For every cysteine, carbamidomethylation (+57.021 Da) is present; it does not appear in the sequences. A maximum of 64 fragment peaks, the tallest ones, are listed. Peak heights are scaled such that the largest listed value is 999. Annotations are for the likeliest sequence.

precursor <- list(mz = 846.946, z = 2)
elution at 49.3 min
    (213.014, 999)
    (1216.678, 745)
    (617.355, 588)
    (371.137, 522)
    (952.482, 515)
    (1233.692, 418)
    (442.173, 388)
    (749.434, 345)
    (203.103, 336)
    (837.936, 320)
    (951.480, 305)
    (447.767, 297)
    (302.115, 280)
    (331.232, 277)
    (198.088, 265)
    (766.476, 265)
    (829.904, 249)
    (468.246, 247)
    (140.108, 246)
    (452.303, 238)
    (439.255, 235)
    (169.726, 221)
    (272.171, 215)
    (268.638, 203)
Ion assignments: y2 (272.171) | b2 (302.115) | b3-H2O (371.137) | y7-NH3 2+ (439.255) | b4-H2O (442.173) | y7 2+ (447.767) | int. PLEQ (468.246) | y10 2+ (617.355) | y6-NH3 (749.434) | y6 (766.476) | p-H2O 2+ (837.936) | y10-NH3 (1216.678) | y10 (1233.692)
Likeliest peptide: [+42.0106]-MQSAPLEQPAK[+42.0106]RPR
Confidence in the match: fairly high, 90%
Other candidates: none
Modifications: acetylation on the N-terminus and acetylation on K11
Molecular formula: C72H121N23O22S
Bonds covered: 5 of 13
Species: Mus musculus
Order not fixed by the main ion series: M1-Q2, S3-A4, P5-E7, P9-R12, P13-R14

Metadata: The sample was sourced from Mus musculus. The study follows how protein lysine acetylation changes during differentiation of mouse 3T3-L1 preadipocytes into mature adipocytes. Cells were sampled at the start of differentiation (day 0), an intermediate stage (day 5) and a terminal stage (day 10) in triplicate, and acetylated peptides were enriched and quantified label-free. Urea lysis, reduction, alkylation, trypsin digestion; acetyl-lysine peptide immunoaffinity enrichment (PTMScan kit); label-free nano-LC (C18, 170 min gradient) on Q Exactive HF, positive mode, data-dependent top 10 acquisition. Recorded for this sample: strain: 3T3-L1; material: differentiating adipocyte cells; extract: acetyl-lysine peptide immunoaffinity enrichment. The digesting enzyme was trypsin. Mass spectrometer: Q Exactive HF.